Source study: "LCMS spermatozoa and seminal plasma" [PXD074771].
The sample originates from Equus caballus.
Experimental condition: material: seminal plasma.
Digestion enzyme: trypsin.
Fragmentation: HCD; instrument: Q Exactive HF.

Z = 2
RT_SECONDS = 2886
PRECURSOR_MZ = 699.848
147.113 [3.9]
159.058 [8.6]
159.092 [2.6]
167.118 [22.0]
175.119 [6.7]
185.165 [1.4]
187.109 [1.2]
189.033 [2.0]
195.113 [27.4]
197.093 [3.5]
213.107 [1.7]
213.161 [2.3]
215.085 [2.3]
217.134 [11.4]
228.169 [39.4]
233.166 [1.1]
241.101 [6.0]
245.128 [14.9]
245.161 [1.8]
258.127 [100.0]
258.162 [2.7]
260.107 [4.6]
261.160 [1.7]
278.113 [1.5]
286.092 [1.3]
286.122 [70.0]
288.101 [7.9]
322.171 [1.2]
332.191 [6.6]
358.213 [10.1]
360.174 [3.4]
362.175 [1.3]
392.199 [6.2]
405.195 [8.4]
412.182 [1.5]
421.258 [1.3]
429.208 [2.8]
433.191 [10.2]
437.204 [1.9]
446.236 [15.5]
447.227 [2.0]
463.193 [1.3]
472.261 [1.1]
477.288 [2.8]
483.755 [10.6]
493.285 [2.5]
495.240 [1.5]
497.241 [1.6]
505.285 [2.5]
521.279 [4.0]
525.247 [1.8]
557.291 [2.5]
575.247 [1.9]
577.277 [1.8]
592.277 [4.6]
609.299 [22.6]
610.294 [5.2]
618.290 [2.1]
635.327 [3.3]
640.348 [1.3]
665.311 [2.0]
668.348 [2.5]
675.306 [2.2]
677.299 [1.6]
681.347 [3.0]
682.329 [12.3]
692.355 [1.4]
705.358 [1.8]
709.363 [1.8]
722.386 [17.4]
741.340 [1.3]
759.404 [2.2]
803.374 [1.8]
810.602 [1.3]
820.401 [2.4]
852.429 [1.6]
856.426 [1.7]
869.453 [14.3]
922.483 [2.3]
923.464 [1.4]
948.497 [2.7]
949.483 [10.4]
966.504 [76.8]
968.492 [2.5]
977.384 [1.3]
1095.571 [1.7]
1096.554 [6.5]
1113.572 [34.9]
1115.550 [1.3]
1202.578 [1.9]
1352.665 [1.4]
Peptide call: [+26.0157]-C[+57.0215]VFPFIYNGQK
Chance of being right: 85%
Modifications: an acetaldehyde adduct on the N-terminus and carbamidomethylation on C1; Calculated monoisotopic mass: 1397.6802 Da; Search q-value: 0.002; Measured neutral mass: 1397.681 Da
Ions assigned: 147.113 = y1 | 332.191 = y3 | 446.236 = y4 | 609.299 = y5 | 722.386 = y6 | 869.453 = y7 | 966.504 = y8 | 483.755 = y8^2 | 1113.572 = y9 | 557.291 = y9^2 | 286.122 = b2 | 433.191 = b3 | 429.208 = y4-NH3 | 592.277 = y5-NH3 | 705.358 = y6-NH3 | 852.429 = y7-NH3 | 949.483 = y8-NH3 | 1096.554 = y9-NH3 | 159.058 = a1 | 258.127 = a2 | 405.195 = a3 | 217.134 = internal-FP-CO | 233.166 = internal-FI-CO | 245.128 = internal-FP | 261.160 = internal-FI | 278.113 = internal-YN | 358.213 = internal-PFI | 392.199 = internal-FPF | 463.193 = internal-YNGQ | 505.285 = internal-FPFI | 521.279 = internal-PFIY